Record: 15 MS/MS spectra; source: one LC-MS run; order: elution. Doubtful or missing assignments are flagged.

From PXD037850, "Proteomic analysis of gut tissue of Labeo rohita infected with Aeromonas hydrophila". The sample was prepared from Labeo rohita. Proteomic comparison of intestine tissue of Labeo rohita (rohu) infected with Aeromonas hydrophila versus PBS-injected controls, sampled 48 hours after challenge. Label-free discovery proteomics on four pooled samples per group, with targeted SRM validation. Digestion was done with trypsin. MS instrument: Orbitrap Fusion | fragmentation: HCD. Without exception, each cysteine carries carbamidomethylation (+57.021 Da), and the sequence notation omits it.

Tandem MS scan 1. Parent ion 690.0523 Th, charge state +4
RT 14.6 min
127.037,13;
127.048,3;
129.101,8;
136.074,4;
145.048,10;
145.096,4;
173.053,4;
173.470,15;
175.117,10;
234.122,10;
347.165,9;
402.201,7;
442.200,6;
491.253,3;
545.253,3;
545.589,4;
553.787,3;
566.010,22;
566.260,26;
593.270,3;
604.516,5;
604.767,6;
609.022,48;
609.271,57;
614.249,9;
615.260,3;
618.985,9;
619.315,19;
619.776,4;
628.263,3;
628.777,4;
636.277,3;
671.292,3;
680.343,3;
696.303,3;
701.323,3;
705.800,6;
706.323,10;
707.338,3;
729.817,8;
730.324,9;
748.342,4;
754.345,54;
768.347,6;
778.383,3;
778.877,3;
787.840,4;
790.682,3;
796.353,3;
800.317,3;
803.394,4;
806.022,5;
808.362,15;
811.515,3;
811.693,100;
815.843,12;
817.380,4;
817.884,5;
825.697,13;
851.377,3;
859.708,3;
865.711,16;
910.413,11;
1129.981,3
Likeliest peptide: no reliable match

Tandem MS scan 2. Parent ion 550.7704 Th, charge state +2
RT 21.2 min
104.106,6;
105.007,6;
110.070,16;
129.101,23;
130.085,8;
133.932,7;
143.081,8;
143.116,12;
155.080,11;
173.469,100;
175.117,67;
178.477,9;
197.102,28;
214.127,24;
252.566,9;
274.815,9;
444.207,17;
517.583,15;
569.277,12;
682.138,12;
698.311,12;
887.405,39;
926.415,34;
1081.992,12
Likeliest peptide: GRPEEELDR
How sure: fair
Peak assignments: y1 at 175.12 | b2-NH3 at 197.10 | b2 at 214.13 | y7^2 at 444.21 | b5 at 569.28 | b6 at 698.31 | y7 at 887.41 | b8 at 926.42

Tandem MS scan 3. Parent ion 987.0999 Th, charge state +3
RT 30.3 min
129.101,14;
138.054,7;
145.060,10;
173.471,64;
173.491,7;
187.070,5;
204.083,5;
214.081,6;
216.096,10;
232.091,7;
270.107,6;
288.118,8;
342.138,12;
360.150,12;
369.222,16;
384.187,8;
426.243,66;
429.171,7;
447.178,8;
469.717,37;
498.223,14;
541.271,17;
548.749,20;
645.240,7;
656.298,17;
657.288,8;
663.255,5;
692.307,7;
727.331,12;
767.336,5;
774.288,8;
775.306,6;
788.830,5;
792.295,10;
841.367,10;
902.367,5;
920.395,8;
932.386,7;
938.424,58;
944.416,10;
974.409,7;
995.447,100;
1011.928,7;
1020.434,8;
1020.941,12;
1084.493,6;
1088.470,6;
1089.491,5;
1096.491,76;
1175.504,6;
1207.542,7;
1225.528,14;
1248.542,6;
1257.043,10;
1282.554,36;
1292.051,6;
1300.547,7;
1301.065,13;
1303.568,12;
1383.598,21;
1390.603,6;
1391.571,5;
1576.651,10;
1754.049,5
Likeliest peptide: none found

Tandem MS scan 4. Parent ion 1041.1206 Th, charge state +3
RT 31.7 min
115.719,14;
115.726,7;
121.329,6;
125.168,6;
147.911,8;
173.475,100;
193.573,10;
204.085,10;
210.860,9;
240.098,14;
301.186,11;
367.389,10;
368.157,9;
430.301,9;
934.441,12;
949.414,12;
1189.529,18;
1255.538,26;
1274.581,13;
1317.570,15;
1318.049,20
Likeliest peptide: not identified

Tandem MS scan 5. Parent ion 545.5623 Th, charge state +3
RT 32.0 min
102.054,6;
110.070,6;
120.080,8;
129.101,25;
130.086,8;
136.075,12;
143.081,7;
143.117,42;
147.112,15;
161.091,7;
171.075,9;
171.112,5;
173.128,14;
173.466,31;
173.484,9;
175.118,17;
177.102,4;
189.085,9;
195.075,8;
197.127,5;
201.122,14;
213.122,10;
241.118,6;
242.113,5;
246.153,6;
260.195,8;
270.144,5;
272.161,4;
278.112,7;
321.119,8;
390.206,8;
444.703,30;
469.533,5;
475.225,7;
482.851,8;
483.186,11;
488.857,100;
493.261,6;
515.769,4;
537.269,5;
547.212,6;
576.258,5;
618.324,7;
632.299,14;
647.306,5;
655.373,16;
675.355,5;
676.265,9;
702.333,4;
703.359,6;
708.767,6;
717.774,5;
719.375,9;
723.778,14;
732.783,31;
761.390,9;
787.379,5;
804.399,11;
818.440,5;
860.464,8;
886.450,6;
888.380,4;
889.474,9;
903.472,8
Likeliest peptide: not identified

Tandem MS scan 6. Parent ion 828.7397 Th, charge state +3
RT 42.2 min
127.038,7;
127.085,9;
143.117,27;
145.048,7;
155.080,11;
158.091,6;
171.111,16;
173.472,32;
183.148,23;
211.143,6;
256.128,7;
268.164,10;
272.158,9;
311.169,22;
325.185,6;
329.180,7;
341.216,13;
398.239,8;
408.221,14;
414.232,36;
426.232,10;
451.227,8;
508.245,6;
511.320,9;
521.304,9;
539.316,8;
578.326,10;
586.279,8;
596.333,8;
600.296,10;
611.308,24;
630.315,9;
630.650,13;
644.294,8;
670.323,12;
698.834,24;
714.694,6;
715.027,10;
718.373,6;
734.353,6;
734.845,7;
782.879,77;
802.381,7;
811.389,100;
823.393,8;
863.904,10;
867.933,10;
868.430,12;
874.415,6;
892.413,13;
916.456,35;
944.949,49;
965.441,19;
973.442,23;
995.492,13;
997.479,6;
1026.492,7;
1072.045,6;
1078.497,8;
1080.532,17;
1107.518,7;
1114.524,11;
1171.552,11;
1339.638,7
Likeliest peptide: RLREQQAEWDSFHGNSSLPLN
How sure: tentative
Peak assignments: b2-NH3^2 at 127.09 | y3-H2O at 325.19 | y12^2 at 644.29 | y16-H2O^2 at 892.41 | y17^2 at 965.44

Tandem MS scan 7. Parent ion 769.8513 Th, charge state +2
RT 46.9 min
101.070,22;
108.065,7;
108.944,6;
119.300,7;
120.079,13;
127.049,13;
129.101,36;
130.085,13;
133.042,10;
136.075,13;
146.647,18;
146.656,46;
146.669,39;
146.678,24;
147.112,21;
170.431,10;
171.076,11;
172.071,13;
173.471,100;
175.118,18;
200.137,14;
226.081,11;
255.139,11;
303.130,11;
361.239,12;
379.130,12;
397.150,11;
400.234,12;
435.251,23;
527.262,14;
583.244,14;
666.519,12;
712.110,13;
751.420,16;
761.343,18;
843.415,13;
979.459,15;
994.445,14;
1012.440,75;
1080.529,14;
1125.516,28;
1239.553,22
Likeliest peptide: GNQNIDEEYDTIK
How sure: good
Chemical formula: C64H99N17O27; Calculated monoisotopic mass: 1537.6896 Da; Order taken from the database: G1-N2, D6-D10, T11-I12
Peak assignments: immonium Q at 101.07 | y1-H2O at 129.10 | y1-NH3 at 130.09 | immonium Y at 136.08 | y1 at 147.11 | b2 at 172.07 | y3 at 361.24 | b4-NH3 at 397.15 | b5 at 527.26 | parent-NH3^2 at 761.34 | y8-H2O at 994.45 | y8 at 1012.44 | y9 at 1125.52 | y10 at 1239.55

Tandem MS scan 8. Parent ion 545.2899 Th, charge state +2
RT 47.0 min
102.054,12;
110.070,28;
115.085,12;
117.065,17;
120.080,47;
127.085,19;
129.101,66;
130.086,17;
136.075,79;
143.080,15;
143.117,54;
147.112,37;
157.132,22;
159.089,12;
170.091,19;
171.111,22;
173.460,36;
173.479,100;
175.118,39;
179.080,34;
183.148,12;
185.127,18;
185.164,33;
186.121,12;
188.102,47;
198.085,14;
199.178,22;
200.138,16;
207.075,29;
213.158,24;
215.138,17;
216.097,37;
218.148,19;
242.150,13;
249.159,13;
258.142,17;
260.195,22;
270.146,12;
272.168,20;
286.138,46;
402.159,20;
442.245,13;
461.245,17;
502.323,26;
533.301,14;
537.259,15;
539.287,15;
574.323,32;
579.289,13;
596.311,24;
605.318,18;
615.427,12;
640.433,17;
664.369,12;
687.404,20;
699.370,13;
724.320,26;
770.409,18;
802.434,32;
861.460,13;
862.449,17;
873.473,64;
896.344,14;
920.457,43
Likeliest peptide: not identified

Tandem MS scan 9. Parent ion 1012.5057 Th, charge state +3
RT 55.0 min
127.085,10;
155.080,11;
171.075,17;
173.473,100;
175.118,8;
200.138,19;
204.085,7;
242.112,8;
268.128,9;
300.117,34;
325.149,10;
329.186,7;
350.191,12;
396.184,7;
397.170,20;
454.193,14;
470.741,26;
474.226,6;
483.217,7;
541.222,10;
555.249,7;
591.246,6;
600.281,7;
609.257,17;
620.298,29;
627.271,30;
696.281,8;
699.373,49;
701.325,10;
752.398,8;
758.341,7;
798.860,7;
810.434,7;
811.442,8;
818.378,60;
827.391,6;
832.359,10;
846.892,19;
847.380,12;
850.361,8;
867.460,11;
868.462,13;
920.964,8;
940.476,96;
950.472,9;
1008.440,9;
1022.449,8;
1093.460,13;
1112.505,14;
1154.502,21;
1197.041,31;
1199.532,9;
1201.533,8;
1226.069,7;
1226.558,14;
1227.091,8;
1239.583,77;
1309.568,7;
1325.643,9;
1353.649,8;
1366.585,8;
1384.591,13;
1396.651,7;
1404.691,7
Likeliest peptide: KCPALLQEMINVGCQLTMMATSRGGLR
How sure: speculative
Peak assignments: y1 at 175.12 | b8^2 at 470.74 | b12^2 at 699.37 | b7 at 811.44 | b8 at 940.48 | b22^2 at 1239.58 | y24^2 at 1325.64 | y13-NH3 at 1404.69

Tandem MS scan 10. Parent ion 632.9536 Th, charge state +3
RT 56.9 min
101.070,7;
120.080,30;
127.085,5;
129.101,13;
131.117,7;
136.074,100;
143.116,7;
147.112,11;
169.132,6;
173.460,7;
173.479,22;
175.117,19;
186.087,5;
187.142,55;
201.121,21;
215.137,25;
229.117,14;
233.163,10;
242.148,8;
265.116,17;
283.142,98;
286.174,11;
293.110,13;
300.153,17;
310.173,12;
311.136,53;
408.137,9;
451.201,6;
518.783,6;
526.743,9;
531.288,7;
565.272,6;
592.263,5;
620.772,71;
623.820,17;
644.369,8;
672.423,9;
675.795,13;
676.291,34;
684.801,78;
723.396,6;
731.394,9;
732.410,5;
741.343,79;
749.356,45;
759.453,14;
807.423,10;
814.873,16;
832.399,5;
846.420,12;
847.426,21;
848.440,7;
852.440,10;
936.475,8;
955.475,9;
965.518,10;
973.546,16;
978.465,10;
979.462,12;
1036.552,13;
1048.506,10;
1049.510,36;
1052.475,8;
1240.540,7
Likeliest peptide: none found

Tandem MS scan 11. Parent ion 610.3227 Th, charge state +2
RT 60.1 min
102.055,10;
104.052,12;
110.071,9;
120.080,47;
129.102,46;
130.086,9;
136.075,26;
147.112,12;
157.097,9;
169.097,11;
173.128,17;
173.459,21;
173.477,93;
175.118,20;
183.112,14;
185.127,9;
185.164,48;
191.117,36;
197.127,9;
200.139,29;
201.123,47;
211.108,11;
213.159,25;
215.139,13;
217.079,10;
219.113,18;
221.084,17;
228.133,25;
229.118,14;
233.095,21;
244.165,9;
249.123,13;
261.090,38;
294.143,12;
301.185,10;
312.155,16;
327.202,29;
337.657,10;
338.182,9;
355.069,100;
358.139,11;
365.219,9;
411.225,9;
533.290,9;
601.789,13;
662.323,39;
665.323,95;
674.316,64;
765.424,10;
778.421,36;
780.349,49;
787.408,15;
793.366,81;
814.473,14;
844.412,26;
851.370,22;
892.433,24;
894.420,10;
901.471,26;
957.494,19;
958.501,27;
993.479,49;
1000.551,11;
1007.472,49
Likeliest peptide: VLNIDPTEYR
How sure: fair
Peak assignments: immonium E at 102.06 | immonium Y at 136.08 | y1 at 175.12 | a2 at 185.16 | b2 at 213.16 | b3 at 327.20 | y2 at 338.18 | y5 at 665.32 | y6 at 780.35 | y8 at 1007.47

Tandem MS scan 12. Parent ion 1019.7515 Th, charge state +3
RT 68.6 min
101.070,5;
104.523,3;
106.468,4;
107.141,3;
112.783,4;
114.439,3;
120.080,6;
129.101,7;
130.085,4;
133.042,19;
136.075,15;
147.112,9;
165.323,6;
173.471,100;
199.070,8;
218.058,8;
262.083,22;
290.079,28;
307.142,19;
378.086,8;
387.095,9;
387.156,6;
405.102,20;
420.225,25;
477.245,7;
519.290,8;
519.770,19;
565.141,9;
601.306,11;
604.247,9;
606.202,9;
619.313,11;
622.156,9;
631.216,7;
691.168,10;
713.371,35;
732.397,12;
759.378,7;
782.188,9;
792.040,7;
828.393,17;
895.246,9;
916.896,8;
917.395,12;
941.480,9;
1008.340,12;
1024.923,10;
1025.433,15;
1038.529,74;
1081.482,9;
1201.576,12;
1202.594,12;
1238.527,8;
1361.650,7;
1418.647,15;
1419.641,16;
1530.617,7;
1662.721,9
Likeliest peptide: no confident match
Several fragments fit a peptide of similar m/z: CEDCGCLLSEGDNQGCYPLDGHVLCK, charge 3, m/z 1019.42; its peaks: y1 at 147.11 | b2 at 290.08 | y2 at 307.14 | y3 at 420.23 | b4 at 565.14 | b5 at 622.16 | b6 at 782.19 | y12 at 1418.65

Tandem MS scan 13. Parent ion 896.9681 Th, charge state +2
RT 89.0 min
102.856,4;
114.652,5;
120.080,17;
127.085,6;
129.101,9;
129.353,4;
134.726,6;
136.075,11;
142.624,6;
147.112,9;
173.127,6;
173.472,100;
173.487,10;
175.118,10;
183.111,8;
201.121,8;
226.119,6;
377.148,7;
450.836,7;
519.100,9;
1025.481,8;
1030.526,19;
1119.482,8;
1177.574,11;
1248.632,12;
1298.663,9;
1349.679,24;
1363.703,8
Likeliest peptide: none found

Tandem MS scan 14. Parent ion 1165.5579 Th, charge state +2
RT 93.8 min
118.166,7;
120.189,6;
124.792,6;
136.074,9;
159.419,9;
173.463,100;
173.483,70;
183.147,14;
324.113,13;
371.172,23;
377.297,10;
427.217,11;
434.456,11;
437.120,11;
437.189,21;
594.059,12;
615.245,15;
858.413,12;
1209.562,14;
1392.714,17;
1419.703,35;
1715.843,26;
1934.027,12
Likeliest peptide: EDPICPQAPLPDLQGFEFEK
How sure: tentative
Peak assignments: b3-H2O at 324.11 | int PIC at 371.17 | b5 at 615.25 | y10 at 1209.56 | y12 at 1419.70 | y15 at 1715.84

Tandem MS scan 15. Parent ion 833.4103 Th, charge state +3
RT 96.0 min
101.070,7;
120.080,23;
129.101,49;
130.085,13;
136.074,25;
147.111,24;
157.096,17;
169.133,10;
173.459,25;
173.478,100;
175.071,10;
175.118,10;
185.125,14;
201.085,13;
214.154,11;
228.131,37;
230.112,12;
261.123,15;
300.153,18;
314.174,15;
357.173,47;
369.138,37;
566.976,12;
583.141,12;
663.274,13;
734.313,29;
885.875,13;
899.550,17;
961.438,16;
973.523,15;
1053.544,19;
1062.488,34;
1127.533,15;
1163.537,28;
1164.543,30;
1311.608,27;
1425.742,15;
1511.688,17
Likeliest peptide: unassigned